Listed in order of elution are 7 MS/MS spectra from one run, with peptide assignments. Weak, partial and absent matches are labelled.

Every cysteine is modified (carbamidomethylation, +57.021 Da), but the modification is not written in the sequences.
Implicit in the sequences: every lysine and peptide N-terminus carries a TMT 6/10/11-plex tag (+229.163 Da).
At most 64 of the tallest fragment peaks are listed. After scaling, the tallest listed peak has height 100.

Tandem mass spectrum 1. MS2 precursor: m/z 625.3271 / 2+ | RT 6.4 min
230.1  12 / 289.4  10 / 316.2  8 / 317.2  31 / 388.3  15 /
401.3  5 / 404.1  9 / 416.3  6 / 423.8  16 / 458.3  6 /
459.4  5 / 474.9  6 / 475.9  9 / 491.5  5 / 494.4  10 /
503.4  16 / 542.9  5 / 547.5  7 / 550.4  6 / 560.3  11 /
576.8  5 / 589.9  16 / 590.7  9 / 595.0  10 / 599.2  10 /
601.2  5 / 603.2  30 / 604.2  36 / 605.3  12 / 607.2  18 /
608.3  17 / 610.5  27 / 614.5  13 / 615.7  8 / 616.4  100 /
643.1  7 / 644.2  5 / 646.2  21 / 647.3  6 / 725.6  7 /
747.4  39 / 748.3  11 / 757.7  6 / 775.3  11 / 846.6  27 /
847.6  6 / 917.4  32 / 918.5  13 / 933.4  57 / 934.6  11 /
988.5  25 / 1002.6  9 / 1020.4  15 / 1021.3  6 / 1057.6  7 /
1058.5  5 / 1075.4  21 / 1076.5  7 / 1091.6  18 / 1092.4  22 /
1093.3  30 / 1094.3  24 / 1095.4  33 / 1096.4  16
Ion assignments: no assignments
Rank 1: no peptide assigned

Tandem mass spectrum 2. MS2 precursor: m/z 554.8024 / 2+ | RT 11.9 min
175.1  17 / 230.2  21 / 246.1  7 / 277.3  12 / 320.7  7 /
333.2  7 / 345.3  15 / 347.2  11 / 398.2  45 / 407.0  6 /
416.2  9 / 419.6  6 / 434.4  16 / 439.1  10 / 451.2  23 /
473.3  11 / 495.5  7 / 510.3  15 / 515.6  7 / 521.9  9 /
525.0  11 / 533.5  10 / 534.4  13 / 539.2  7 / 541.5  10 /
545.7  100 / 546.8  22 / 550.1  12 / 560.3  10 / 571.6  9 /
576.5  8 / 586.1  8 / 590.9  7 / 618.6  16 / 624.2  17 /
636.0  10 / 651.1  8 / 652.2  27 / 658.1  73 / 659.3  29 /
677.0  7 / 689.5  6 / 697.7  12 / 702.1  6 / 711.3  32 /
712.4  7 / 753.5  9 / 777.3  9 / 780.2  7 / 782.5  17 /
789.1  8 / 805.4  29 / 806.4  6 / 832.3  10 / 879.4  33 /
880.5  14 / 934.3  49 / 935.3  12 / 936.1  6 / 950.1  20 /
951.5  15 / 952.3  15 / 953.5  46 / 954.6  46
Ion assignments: no assignments
Rank 1: no confident match

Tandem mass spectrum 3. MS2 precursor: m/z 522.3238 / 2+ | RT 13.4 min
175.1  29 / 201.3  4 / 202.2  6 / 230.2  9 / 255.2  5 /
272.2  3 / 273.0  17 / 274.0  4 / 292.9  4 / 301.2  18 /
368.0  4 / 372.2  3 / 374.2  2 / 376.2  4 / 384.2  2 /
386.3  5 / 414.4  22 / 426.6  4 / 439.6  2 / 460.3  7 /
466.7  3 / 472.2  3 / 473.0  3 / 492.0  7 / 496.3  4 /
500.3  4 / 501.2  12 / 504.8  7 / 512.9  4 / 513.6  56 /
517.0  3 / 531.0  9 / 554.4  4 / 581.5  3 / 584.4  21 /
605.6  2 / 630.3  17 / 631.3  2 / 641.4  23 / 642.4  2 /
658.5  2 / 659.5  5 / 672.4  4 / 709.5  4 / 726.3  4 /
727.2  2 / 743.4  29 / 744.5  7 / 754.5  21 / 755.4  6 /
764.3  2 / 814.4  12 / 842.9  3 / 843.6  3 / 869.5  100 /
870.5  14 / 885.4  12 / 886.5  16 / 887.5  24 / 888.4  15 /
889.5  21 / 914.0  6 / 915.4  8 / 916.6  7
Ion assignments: b7 869.5, p-H2O(2+) 513.6, y7 743.4, y1 175.1, b6-H2O 754.5, b4 584.4, b1 301.2, b7 M+1 870.5, y4 460.3, b6-H2O M+1 755.4, y2-NH3 255.2, y2 272.2
Rank 1: AVLASTPR (30%); else none of these (70%)

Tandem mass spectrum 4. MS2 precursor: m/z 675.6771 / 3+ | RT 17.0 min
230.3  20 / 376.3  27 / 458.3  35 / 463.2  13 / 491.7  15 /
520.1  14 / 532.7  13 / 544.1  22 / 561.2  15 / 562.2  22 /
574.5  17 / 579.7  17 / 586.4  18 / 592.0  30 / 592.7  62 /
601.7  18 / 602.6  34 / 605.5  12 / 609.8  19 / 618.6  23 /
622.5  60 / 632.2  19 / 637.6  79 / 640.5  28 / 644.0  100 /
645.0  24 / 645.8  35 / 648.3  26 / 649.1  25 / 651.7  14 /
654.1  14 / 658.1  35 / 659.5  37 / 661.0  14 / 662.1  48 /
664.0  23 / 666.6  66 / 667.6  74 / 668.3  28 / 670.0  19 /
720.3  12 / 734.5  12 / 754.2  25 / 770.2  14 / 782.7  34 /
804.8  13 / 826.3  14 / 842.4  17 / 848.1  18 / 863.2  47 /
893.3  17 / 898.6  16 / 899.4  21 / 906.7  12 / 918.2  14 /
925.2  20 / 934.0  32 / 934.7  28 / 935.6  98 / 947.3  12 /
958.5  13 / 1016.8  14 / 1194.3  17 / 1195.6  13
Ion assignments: no assignments
Rank 1: unassigned

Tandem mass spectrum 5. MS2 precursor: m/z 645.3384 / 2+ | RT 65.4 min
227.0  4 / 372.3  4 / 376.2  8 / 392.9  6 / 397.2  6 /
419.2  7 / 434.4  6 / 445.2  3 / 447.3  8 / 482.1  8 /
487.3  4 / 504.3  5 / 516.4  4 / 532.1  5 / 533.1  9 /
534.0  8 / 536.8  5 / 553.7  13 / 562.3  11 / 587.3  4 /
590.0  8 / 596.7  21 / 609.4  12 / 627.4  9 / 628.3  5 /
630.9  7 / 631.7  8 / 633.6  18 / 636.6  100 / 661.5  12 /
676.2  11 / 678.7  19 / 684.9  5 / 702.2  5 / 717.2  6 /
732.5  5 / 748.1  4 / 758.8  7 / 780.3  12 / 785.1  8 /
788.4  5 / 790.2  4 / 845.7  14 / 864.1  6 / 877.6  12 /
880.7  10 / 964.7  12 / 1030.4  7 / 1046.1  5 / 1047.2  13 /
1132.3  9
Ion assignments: no assignments
Rank 1: no confident match

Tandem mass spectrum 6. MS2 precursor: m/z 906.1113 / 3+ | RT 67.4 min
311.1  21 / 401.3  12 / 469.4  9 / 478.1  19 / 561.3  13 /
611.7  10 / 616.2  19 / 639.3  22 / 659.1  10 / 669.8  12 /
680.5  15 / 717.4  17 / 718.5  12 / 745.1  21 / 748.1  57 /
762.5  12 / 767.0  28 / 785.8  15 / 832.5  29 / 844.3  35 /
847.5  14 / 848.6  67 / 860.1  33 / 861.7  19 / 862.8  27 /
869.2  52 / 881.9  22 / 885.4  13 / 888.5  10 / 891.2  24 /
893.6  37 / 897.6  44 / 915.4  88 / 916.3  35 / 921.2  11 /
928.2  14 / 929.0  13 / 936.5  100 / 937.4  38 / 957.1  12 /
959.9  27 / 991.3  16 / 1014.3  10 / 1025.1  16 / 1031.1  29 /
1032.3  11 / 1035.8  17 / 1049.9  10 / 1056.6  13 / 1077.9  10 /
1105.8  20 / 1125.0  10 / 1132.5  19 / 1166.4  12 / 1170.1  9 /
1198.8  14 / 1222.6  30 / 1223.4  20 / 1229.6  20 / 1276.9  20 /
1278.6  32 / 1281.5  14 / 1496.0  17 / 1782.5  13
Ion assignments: y8 936.5, b7 915.4, y14(2+) 748.1, y8 M+1 937.4, b6 844.3, b7 M+1 916.3, b10 1222.6, b15-H2O(2+) 832.5, b16(2+) 891.2, y5 639.3, b16-H2O(2+) 881.9, b5 745.1, b10 M+1 1223.4, b4 616.2, b13(2+) 762.5
Rank 1: DAAEEVAPPLPM(ox)GASVPSIDSMMR (90%)
Monoisotopic mass: 2715.3121 Da | Share of listed intensity explained: 38% | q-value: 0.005

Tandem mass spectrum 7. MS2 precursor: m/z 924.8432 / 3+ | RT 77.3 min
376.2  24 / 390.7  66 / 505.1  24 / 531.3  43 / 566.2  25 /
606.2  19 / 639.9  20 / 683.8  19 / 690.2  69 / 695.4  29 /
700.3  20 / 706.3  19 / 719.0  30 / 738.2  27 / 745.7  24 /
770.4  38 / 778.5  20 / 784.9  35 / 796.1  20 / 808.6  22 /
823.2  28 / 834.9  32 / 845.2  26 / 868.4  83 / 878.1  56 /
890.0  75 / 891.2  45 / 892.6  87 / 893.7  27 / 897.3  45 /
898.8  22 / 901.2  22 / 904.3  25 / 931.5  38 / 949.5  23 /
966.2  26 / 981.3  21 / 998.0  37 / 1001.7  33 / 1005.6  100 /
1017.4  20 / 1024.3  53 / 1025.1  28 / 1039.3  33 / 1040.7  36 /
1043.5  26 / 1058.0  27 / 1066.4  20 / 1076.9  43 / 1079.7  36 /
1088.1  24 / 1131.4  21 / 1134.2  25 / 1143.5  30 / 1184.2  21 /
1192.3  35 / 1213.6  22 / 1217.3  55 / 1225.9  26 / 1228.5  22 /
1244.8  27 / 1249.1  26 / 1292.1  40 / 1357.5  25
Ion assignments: no assignments
Rank 1: none found

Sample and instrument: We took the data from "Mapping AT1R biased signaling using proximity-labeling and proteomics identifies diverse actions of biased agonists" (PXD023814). The sample comes from Homo sapiens. Recorded for this sample: material: cells (streptavidin-enriched proximity-labeled proteins); genotype: doxycycline-inducible AT1R-APEX overexpression; extract: biotin-streptavidin enrichment; method: TMT multiplexed labeling, Orbitrap. Protease: trypsin. Fragmentation | CID. Fragment masses are of low resolution, good to about 0.5 m/z.